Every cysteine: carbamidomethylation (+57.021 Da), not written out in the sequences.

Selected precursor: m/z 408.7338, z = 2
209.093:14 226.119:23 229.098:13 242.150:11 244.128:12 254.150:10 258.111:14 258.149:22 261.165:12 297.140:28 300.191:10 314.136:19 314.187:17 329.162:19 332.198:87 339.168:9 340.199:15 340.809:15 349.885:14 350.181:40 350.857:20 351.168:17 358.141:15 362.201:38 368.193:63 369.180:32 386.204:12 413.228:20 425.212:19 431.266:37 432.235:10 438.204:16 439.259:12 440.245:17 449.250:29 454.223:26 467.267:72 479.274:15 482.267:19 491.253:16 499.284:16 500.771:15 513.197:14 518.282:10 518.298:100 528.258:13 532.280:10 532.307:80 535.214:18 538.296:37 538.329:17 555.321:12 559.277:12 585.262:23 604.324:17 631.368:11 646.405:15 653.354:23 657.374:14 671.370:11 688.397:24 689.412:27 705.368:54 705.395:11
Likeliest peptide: QGISVANK [near certain, 99%]
Modified residues: none | Formula: C34H61N11O12 | Monoisotopic mass: 815.4501 Da | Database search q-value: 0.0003 | Precursor neutral mass: 815.453 Da | Residues whose order the peaks leave open: A6-K8
Fragment annotation: {"244.128": "y2-17", "300.191": "int(ISV)", "314.187": "y3-18", "332.198": "y3", "368.193": "b4-18", "369.180": "b4-17", "386.204": "b4", "431.266": "y4", "467.267": "b5-18", "518.298": "y5", "538.296": "b6-18", "631.368": "y6", "671.370": "y7-17", "688.397": "y7"}

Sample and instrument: The sample derives from Brucella abortus. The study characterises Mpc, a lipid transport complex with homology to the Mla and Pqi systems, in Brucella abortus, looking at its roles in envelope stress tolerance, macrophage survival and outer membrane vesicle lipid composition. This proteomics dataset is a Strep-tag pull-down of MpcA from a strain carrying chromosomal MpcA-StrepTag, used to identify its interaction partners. The sample: material: cell lysate; extract: Strep-tag affinity pull-down of MpcA (MagStrep XT beads). Enzyme: trypsin. Run on timsTOF Pro.